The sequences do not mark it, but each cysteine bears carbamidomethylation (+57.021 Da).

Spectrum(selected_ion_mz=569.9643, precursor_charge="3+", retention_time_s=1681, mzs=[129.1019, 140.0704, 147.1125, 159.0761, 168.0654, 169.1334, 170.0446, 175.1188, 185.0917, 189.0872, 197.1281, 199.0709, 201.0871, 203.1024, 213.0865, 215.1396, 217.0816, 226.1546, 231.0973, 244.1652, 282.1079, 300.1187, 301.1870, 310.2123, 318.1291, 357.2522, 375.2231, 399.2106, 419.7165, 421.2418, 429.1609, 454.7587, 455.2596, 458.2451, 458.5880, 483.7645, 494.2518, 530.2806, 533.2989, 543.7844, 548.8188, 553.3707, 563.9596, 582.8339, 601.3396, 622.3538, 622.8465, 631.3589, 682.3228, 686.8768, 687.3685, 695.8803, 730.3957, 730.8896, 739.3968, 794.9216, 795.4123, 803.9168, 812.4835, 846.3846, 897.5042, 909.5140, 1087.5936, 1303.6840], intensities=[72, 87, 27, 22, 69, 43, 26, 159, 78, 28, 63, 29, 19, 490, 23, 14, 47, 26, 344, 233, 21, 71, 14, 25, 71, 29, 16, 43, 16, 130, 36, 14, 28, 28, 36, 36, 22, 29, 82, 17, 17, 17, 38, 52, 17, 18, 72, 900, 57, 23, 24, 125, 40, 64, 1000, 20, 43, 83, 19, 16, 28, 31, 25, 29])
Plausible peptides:
#1 TESEPVVKRPGESHR (prob. 0.99)
PTMs: none
Elemental formula: C71H118N24O25
Precursor mass error: +0.6 ppm
Cleavages seen: 11 of 14
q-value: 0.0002
Observed mass: 1706.871 Da
What each peak is: {"y1": 175.12, "y3": 399.21, "y6": 682.32, "y7^2": 419.72, "y8^2": 483.76, "y9^2": 533.30, "y10^2": 582.83, "y11^2": 631.36, "y12^2": 695.88, "y13^2": 739.40, "y14^2": 803.92, "b2": 231.10, "b3": 318.13, "y11-H2O^2": 622.35, "y11-NH3^2": 622.85, "y12-H2O^2": 686.88, "y12-NH3^2": 687.37, "y13-H2O^2": 730.40, "y13-NH3^2": 730.89, "b2-H2O": 213.09, "b3-H2O": 300.12, "b4-H2O": 429.16, "a2": 203.10, "precursor-H2O^3": 563.96, "int PV-CO": 169.13, "int ES-CO": 189.09, "int PV": 197.13, "int ES-H2O": 199.07, "int ES": 217.08}

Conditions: Origin (species): Dicentrarchus labrax. Conditions of this sample: material: blood serum. Digested with trypsin. The peptides were measured on Orbitrap Exploris 480.